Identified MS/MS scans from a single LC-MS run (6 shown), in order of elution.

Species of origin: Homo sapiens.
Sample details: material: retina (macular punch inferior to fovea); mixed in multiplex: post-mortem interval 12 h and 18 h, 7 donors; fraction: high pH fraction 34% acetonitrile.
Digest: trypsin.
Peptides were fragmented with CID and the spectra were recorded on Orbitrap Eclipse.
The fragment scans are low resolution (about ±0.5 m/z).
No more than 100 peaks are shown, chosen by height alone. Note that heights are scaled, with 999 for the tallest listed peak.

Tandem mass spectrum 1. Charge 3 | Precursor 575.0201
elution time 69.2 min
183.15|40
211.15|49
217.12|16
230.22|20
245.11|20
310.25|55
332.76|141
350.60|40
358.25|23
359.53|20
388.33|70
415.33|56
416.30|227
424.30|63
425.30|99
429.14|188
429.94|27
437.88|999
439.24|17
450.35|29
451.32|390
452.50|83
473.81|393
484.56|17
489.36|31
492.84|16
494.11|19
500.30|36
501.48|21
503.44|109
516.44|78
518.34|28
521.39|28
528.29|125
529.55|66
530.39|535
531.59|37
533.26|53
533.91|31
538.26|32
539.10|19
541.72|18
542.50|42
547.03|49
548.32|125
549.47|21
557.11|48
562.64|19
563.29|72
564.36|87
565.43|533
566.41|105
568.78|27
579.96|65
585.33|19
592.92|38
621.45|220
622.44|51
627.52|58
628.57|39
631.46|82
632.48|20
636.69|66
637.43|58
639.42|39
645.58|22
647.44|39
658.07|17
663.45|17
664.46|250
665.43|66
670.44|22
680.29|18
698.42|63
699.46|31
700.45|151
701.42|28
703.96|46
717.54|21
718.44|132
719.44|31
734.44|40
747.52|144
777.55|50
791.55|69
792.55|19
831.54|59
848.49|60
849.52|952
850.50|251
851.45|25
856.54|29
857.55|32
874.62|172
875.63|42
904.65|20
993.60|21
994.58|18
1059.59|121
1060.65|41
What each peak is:
- y1, 451.32
- y2, 565.43
- y3, 664.46
- y3++, 332.76
- y4, 777.55
- y5, 874.62
- y5++, 437.88
- y6++, 503.44
- y7++, 547.03
- b2, 518.34
- b3, 631.46
- b4, 718.44
- b5, 849.52
- b5++, 425.30
- b6++, 473.81
- b7, 1059.59
- b7++, 530.39
- y2-NH3, 548.32
- y3-NH3, 647.44
- b2-H2O, 500.30
- b4-H2O, 700.45
- b5-H2O, 831.54
- b5-H2O++, 416.30
- y1 M+1, 452.50
- y2-NH3 M+1, 549.47
- y2 M+1, 566.41
- b3 M+1, 632.48
- y3 M+1, 665.43
- b4 M+1, 719.44
- b5 M+1, 850.50
- y5 M+1, 875.63
- b7 M+1, 1060.65
Sequences that fit: {"(+304.21)-NVLSMPIVNK(+304.21)": "99%"}
Modified residues: a TMTpro tag on the N-terminus and a TMTpro tag on K10
Monoisotopic mass: 1722.0359 Da
Share of listed intensity explained: 68%

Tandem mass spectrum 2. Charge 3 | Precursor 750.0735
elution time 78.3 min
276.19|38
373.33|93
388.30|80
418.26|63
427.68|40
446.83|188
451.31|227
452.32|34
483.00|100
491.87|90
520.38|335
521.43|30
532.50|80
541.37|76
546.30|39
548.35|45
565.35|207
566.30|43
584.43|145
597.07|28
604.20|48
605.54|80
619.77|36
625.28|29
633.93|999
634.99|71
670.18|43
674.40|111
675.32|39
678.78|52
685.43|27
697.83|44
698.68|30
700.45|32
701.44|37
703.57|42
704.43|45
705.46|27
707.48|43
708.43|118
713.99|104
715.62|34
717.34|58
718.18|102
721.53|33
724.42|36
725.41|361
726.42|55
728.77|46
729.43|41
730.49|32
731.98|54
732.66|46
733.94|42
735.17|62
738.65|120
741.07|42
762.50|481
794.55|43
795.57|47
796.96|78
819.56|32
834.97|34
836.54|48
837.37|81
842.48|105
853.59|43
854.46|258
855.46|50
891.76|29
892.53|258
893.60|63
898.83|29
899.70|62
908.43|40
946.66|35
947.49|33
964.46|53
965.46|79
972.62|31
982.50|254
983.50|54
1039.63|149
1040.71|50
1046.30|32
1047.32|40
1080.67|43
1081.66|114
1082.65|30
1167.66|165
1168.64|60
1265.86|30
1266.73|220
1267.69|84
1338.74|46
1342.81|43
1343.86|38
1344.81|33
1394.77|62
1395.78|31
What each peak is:
- y1, 451.31
- y2, 565.35
- y3, 725.41
- y4, 854.46
- y5, 982.50
- y5++, 491.87
- y6, 1081.66
- y7++, 605.54
- b3, 546.30
- b4, 674.40
- b5++, 373.33
- b6, 892.53
- b6++, 446.83
- b7, 1039.63
- b7++, 520.38
- b8, 1167.66
- b8++, 584.43
- b9, 1266.73
- b9++, 633.93
- b10, 1394.77
- b11++, 762.50
- b12++, 842.48
- y2-NH3, 548.35
- y3-NH3, 708.43
- y4-NH3, 837.37
- y5-H2O, 964.46
- y5-NH3, 965.46
- y1 M+1, 452.32
- y2 M+1, 566.30
- b4 M+1, 675.32
- y3 M+1, 726.42
- y4 M+1, 855.46
- b6 M+1, 893.60
- y5 M+1, 983.50
- b7 M+1, 1040.71
- y6 M+1, 1082.65
- b8 M+1, 1168.64
- b9 M+1, 1267.69
- b10 M+1, 1395.78
Sequences that fit: {"(+304.21)-AGLQAFFQVQEC(+57.02)NK(+304.21)": "99%"}
Modified residues: a TMTpro tag on the N-terminus, carbamidomethylation on C12 and a TMTpro tag on K14
Monoisotopic mass: 2247.1967 Da
Share of listed intensity explained: 67%

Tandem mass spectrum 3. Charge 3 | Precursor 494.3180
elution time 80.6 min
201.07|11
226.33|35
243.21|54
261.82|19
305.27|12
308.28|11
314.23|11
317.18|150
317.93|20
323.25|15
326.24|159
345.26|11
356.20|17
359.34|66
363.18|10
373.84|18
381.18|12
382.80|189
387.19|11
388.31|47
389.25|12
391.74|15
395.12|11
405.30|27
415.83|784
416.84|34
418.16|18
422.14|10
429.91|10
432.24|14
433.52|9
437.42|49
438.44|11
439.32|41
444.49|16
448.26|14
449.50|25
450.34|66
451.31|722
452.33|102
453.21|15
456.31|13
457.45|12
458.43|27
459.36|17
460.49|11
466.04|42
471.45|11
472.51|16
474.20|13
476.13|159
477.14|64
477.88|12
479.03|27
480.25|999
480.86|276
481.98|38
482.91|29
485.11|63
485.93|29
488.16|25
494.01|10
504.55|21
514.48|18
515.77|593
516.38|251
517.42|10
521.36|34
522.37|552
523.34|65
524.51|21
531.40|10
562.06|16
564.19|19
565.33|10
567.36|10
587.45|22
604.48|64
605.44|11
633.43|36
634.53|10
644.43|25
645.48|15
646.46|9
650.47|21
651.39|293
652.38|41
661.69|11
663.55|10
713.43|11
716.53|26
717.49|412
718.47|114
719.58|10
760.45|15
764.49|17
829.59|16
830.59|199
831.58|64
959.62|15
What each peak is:
- y1, 451.31
- y1++, 226.33
- y2, 522.37
- y3, 651.39
- y3++, 326.24
- y4++, 382.80
- y5++, 439.32
- b2, 604.48
- b3, 717.49
- b4, 830.59
- b4++, 415.83
- b5++, 480.25
- b6++, 515.77
- y3-H2O, 633.43
- y1 M+1, 452.33
- b2 M+1, 605.44
- y3-H2O M+1, 634.53
- y3 M+1, 652.38
- b3 M+1, 718.47
- b4 M+1, 831.58
Sequences that fit: {"(+304.21)-LWIIEAK(+304.21)": "99%"}
Modified residues: a TMTpro tag on the N-terminus and a TMTpro tag on K7
Monoisotopic mass: 1479.9310 Da
Share of listed intensity explained: 69%

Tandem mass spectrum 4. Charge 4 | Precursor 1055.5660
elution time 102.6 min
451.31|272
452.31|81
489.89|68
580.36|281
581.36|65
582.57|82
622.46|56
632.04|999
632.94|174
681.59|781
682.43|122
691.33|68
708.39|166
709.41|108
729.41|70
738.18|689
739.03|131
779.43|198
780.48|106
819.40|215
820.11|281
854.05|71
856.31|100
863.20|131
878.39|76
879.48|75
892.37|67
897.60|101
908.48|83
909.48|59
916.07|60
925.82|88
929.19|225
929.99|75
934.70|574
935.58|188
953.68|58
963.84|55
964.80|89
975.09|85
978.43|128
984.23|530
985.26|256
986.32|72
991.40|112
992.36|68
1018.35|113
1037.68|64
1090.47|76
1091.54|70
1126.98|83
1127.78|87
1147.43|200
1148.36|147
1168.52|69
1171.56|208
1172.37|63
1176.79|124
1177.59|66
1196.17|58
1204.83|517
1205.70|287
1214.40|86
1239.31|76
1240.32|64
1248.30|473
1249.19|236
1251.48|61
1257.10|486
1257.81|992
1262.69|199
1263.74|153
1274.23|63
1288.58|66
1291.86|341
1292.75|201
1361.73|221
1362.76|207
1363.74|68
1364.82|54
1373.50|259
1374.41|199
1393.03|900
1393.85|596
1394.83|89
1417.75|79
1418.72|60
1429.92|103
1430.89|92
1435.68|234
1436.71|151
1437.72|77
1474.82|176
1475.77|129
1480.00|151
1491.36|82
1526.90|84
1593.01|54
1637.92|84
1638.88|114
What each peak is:
- y1, 451.31
- y2, 580.36
- y3, 708.39
- y4, 779.43
- y5, 908.48
- y6, 1037.68
- y7, 1168.52
- y10, 1435.68
- y11++, 934.70
- y12++, 984.23
- y14++, 1147.43
- y15++, 1204.83
- y16++, 1248.30
- y17++, 1291.86
- y18++, 1373.50
- y19++, 1429.92
- y19+++, 953.68
- b3, 622.46
- b6, 978.43
- b9, 1262.69
- b9++, 632.04
- b10, 1361.73
- b10++, 681.59
- b11, 1474.82
- b11++, 738.18
- b12, 1637.92
- b17++, 1126.98
- b18++, 1176.79
- b19++, 1393.03
- y3-NH3, 691.33
- y10-H2O, 1417.75
- b14-H2O++, 897.60
- y1 M+1, 452.31
- y2 M+1, 581.36
- y4 M+1, 780.48
- y5 M+1, 909.48
- b9 M+1, 1263.74
- b10 M+1, 1362.76
- y10 M+1, 1436.71
- b11 M+1, 1475.77
Sequences that fit: {"(+304.21)-AFVEQVANVVLYSSDYYVK(+304.21)PVAMEEAQEK(+304.21)": "99%"}
Modified residues: a TMTpro tag on the N-terminus, a TMTpro tag on K19 and a TMTpro tag on K29
Monoisotopic mass: 4218.2380 Da
Share of listed intensity explained: 55%

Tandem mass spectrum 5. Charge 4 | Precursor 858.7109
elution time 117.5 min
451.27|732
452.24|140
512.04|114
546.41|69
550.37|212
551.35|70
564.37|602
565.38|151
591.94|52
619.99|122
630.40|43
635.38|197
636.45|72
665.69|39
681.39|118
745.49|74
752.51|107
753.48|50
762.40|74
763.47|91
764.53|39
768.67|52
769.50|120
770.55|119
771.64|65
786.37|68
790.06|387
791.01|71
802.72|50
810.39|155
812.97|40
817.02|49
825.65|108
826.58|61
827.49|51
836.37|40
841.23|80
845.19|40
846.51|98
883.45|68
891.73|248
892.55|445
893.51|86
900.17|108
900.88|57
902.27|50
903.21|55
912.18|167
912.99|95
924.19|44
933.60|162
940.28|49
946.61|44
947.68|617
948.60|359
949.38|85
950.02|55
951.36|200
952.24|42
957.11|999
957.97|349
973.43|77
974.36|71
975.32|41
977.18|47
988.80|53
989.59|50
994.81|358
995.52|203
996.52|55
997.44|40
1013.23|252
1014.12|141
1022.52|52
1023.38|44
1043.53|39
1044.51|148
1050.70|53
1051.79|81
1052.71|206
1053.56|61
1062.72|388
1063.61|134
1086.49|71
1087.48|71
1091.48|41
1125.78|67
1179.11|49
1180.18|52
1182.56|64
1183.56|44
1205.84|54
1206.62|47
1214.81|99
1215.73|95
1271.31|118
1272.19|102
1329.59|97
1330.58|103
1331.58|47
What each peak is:
- y1, 451.27
- y2, 564.37
- y3, 635.38
- y4, 763.47
- y12++, 825.65
- y17++, 1125.78
- b3, 630.40
- b6, 1022.52
- b7, 1182.56
- b8, 1329.59
- b18++, 1214.81
- b19++, 1271.31
- y5 or b12++, 891.73
- y1 M+1, 452.24
- y2 M+1, 565.38
- y3 M+1, 636.45
- y4 M+1, 764.53
- b7 M+1, 1183.56
Sequences that fit: {"(+304.21)-VLLDNYC(+57.02)FPENLLGM(+15.99)QEAIQQAIK(+304.21)": "99%"}
Modified residues: a TMTpro tag on the N-terminus, carbamidomethylation on C7, oxidation on M15 and a TMTpro tag on K24
Monoisotopic mass: 3430.8126 Da
Share of listed intensity explained: 23%

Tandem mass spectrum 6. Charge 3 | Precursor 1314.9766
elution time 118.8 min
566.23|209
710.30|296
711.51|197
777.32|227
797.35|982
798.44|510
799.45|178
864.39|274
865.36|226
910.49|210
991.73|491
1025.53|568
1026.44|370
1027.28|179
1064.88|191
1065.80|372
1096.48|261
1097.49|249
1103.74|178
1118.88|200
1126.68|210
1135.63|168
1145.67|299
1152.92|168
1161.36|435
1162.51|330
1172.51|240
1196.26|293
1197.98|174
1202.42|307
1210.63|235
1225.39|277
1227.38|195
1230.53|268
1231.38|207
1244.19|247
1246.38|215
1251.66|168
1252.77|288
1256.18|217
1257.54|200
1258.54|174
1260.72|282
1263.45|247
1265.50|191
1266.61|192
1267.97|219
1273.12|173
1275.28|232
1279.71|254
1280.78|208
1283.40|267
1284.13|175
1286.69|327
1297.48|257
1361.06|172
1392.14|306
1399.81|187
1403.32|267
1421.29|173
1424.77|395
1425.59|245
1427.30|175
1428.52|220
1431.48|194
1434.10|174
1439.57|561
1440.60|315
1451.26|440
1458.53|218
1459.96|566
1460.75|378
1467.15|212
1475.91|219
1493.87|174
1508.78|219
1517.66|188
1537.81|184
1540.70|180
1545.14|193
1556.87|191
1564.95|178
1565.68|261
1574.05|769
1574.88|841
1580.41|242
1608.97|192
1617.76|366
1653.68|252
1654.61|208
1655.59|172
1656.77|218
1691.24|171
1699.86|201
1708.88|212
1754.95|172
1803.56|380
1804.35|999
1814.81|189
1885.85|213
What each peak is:
- y5, 710.30
- y6, 797.35
- y7, 910.49
- y8, 1025.53
- y9, 1096.48
- y12, 1439.57
- y14, 1699.86
- y15, 1814.81
- y19++, 1145.67
- y20++, 1202.42
- y23++, 1392.14
- b2, 566.23
- b4, 777.32
- b5, 864.39
- b8, 1161.36
- b11, 1540.70
- b12, 1653.68
- b15++, 991.73
- b18++, 1196.26
- b19++, 1252.77
- b23++, 1459.96
- b25++, 1574.05
- b26++, 1617.76
- b29++, 1803.56
- b25-H2O++, 1564.95
- y6 M+1, 798.44
- y8 M+1, 1026.44
- b8 M+1, 1162.51
- y12 M+1, 1440.60
- b12 M+1, 1654.61
Sequences that fit: {"(+304.21)-M(+15.99)NPNSPSITYDISQLFDFIDDLADLSC(+57.02)LVYR": "99%"}
Modified residues: a TMTpro tag on the N-terminus, oxidation on M1 and carbamidomethylation on C27
Monoisotopic mass: 3941.9028 Da
Share of listed intensity explained: 39%